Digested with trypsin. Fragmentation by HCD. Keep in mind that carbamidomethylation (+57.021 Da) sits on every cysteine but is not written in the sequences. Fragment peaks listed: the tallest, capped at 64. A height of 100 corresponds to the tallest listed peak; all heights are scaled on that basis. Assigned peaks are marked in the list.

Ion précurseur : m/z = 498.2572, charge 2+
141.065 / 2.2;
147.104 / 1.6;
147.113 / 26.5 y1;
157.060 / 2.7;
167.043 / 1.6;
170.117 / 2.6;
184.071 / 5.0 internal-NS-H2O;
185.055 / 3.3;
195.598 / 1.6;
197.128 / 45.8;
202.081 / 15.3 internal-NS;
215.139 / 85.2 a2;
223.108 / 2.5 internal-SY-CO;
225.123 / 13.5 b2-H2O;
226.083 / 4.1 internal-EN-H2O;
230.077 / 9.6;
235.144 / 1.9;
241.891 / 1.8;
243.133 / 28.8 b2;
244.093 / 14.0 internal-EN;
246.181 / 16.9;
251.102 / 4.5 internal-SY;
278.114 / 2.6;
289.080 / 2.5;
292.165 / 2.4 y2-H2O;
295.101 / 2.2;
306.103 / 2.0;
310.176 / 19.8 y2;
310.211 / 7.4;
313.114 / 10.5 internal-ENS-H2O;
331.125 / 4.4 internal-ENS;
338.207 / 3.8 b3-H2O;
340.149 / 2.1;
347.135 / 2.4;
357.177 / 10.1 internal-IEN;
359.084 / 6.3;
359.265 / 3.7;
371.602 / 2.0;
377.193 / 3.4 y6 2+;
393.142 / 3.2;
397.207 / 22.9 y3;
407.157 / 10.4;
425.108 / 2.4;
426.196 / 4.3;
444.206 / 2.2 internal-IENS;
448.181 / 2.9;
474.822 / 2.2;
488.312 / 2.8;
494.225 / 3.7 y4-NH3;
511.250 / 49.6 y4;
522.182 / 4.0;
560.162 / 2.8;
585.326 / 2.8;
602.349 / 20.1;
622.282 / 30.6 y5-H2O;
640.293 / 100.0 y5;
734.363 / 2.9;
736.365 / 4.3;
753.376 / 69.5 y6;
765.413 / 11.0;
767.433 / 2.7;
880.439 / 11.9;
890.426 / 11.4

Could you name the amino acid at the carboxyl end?
Lysine (K).

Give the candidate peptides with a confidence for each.
ELIENSYK, near certain, 99%

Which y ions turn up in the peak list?
y1, y2, y3, y4, y5 and y6.

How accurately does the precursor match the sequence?
Compared with the calculated m/z (498.2558), the error amounts to +2.7 ppm.